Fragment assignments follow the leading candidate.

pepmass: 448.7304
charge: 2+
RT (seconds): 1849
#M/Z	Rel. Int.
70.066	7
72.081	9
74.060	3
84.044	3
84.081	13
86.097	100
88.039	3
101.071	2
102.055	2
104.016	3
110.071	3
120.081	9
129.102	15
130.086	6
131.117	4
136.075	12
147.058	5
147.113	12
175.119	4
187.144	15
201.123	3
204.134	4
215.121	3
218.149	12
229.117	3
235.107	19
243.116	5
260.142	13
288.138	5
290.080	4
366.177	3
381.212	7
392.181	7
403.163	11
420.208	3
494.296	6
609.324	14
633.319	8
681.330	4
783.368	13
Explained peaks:
147.113,y1 +K
218.149,y2 +A
381.212,y3 +Y
494.296,y4 +L
609.324,y5 +D
783.368,y6 +C(pam)
288.138,b2 +LC(pam)
403.163,b3 +D
129.102,y1-H2O
130.086,y1-NH3
201.123,y2-NH3
260.142,a2
229.117,int. DL
235.107,int. YA
290.080,int. C(pam)D
392.181,int. DLY
84.081,K-NH3 immonium
86.097,L/I immonium
88.039,D immonium
136.075,Y immonium
Ranking:
1) LC(pam)DLYAK (confidence 0.99)
Explained intensity: 73%
Bonds covered: 6 of 6
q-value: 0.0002
Taxon: Bos taurus
Residues the ladder does not order: none

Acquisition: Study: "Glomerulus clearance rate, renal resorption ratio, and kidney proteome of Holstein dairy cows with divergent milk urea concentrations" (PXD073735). This one is from Bos taurus. The sample: strain: German Holstein; material: kidney cortex and medulla; medium: total mixed ration, 15% crude protein. The proteins had been digested by trypsin. The mass spectrometer was Q Exactive HF.